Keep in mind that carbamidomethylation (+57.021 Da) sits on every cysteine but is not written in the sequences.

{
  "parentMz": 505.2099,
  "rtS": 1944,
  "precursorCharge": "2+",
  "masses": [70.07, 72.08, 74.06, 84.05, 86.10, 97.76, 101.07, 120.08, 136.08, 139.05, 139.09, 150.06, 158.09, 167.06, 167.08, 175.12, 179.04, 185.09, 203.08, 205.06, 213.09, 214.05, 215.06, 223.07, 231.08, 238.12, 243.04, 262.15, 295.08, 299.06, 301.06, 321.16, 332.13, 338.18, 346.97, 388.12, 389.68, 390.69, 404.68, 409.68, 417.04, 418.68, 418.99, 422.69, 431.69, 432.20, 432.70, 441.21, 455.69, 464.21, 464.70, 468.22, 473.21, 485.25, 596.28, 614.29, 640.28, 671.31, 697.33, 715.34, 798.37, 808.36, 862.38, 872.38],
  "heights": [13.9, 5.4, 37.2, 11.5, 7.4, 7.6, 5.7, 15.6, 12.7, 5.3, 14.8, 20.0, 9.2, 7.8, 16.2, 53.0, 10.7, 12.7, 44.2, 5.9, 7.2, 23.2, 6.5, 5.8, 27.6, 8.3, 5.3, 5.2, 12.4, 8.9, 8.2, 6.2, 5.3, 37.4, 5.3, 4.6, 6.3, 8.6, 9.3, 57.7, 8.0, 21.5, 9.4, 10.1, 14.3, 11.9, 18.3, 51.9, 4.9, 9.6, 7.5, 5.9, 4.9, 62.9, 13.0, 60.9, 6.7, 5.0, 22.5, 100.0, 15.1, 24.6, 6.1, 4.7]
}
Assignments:
y(1) 175.12
y(2) 338.18
y(3) 485.25
y(4) 614.29
y(5) 715.34
y(6) 862.38
y(6)(2+) 431.69
b(2) 295.08
y(1)-17 158.09
y(2)-17 321.16
y(3)-17 468.22
y(4)-18 596.28
y(5)-18 697.33
y(6)-64 798.37
y(6)-18(2+) 422.69
b(2)-64 231.08
b(3)-64 332.13
precursor-64(2+) 473.21
immonium T 74.06
immonium E-18 84.05
immonium F 120.08
immonium Y 136.08
Potential peptides:
1) M[Oxidation]M[Oxidation]TEFYR [confident, 99%]
Modified residues: oxidation on M1 and oxidation on M2; Molecular formula: C43H64N10O14S2; Theoretical neutral mass: 1008.4045 Da; Precursor mass error: +0.7 ppm; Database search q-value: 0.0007; From protein: Protein mono-ADP-ribosyltransferase PARP4 (PARP4, Q9UKK3); Organism: Homo sapiens; Measured neutral mass: 1008.405 Da; Residues the ladder does not order: none

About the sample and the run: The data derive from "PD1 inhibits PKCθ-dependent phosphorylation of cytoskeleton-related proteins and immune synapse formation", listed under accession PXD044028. The specimen is from Homo sapiens. Conditions of this sample: material: primary CD4 T cells; extract: anti-PKCθ immunoprecipitation. Digestion: trypsin.